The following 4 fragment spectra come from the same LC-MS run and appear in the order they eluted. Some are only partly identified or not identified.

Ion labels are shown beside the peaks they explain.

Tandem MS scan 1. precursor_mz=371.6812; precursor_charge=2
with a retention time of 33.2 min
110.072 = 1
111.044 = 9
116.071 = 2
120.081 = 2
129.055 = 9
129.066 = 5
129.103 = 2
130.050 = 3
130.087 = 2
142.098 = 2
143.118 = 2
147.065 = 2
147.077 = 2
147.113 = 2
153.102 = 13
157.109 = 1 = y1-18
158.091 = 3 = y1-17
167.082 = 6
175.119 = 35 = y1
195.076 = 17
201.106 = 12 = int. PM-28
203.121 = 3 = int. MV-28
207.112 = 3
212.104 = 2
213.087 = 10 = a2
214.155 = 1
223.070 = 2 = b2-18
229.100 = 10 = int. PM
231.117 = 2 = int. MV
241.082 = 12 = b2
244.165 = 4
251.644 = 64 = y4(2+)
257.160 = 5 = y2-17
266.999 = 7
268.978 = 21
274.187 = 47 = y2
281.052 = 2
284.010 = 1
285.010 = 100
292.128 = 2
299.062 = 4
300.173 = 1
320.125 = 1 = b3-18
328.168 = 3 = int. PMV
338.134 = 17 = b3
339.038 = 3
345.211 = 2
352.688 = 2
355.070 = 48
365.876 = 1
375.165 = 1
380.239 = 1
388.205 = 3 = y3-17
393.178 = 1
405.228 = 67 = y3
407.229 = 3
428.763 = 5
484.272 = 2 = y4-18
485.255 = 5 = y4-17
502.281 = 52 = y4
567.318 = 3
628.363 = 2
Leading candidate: [-17.0265]-QEPMVR
Estimated confidence: probable, 95%
Formula: C31H51N9O10S
Calculated monoisotopic mass: 741.3480 Da
Error: -0.2 ppm

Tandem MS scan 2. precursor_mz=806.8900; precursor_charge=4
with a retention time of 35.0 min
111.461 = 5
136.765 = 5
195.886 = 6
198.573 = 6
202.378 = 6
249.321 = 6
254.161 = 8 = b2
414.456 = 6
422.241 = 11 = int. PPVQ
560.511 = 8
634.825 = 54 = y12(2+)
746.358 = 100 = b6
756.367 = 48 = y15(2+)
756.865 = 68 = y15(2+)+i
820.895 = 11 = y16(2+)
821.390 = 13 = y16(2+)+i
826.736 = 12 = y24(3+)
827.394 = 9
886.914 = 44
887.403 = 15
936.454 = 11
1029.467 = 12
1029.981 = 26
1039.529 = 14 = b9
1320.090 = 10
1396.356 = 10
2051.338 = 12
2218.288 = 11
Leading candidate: RPQYSNPPVQGEVMEGADNQGAGEQGRPVR via the M+1 peak
Estimated confidence: uncertain, 55%

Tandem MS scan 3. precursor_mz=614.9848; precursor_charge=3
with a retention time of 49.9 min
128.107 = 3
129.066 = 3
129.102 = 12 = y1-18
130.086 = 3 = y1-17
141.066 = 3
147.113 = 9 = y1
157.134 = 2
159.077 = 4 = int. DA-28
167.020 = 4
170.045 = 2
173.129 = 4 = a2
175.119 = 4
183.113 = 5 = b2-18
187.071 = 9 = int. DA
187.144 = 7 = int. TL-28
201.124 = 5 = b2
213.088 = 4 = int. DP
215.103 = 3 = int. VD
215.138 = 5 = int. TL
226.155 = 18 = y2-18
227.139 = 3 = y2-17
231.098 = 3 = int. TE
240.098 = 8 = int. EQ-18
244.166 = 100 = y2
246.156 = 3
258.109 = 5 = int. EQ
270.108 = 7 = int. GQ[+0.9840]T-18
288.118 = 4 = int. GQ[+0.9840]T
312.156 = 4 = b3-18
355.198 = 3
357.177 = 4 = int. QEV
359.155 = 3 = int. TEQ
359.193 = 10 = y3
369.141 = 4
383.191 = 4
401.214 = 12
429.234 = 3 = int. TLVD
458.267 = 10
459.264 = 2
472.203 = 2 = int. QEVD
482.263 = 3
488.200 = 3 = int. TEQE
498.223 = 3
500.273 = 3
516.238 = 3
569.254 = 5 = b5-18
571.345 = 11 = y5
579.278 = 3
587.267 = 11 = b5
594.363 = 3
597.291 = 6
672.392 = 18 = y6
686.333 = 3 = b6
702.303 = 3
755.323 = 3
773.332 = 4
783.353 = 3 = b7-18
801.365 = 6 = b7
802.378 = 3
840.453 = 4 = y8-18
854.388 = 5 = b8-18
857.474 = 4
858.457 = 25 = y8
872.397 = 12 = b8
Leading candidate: VTEQEVDAIGQ[+0.9840]TLVDPK
Estimated confidence: probable, 95%
Formula: C79H131N19O31
Calculated monoisotopic mass: 1841.9258 Da
Error: +3.6 ppm
Protein's organism: Homo sapiens

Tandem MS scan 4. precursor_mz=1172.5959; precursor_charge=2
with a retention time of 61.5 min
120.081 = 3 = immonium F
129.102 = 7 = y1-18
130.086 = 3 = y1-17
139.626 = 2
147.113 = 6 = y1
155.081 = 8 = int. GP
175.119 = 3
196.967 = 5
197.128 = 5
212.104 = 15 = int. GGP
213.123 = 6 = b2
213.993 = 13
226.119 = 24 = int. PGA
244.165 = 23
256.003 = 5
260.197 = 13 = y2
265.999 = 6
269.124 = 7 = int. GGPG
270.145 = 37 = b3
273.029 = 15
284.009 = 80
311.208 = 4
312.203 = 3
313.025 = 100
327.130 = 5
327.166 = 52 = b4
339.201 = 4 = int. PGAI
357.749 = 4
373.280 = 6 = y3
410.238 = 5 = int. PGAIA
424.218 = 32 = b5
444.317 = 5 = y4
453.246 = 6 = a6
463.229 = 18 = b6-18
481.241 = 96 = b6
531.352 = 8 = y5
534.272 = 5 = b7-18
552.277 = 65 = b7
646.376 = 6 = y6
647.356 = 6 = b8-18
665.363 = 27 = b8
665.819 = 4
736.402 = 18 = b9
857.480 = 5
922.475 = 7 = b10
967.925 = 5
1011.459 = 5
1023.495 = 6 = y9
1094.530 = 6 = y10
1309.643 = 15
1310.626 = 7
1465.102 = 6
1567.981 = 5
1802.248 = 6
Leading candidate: [+42.0106]-GLGGPGAIAWISQAFDDDSALLK
Estimated confidence: secure, 99%
Formula: C106H162N26O34
Calculated monoisotopic mass: 2343.1747 Da
Error: +1.1 ppm
Protein's organism: Homo sapiens

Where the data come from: In terms of species, the sample is from Homo sapiens. The digesting enzyme was trypsin. Fragmentation technique: HCD.